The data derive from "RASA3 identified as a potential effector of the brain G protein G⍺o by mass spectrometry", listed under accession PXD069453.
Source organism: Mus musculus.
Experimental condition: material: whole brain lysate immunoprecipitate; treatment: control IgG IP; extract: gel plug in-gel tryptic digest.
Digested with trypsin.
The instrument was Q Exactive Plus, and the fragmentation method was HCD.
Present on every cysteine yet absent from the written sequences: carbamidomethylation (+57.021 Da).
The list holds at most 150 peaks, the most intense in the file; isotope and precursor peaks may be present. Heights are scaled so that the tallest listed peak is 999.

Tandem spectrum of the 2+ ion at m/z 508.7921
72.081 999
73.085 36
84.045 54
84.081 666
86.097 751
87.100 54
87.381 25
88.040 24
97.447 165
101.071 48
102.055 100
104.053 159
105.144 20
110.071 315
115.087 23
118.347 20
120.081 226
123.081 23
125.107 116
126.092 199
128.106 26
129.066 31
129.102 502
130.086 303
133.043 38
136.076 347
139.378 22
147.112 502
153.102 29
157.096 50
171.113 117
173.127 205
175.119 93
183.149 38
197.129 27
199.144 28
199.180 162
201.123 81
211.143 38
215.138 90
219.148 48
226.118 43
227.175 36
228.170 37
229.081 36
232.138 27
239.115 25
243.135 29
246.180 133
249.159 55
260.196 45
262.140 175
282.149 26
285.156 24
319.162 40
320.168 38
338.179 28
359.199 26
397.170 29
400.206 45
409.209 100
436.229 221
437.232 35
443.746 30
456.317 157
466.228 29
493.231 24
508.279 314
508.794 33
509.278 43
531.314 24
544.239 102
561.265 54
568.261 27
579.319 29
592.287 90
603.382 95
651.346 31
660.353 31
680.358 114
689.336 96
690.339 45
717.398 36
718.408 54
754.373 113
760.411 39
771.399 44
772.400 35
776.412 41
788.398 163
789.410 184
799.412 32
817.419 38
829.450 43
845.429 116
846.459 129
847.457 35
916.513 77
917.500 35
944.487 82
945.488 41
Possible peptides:
  (ac)-KQDFPLVK	90%
Modified residues: acetylation on the N-terminus
Calculated mass: 1015.5702 Da
Precursor error: -0.6 ppm
Share of listed intensity explained: 50%
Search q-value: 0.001
Protein match: V-type proton ATPase subunit E 1 (Atp6v1e1, P50518)
Neutral mass: 1015.570 Da
Fragment assignments:
ion	m/z
V immonium	72.081
L/I immonium	86.097
K-NH3 immonium	84.081
y1+	147.112
y1-H2O+	129.102
y1-NH3+	130.086
F immonium	120.081
y4+	456.317
y2+	246.180
y7+	846.459
b1+	171.113
b6-NH3+	754.373
b4-NH3+	544.239
y5+	603.382
L/I immonium isotope	87.100
b4+	561.265
y6+	718.408
Q-NH3 immonium	84.045
Q immonium	101.071
b6+	771.399
y7-NH3+	829.450
y2-H2O+	228.170
V immonium isotope	73.085
b6+ isotope	772.400
y7+ isotope	847.457
prec++	508.794
b3-NH3+	397.170
b2-NH3+	282.149
D immonium	88.040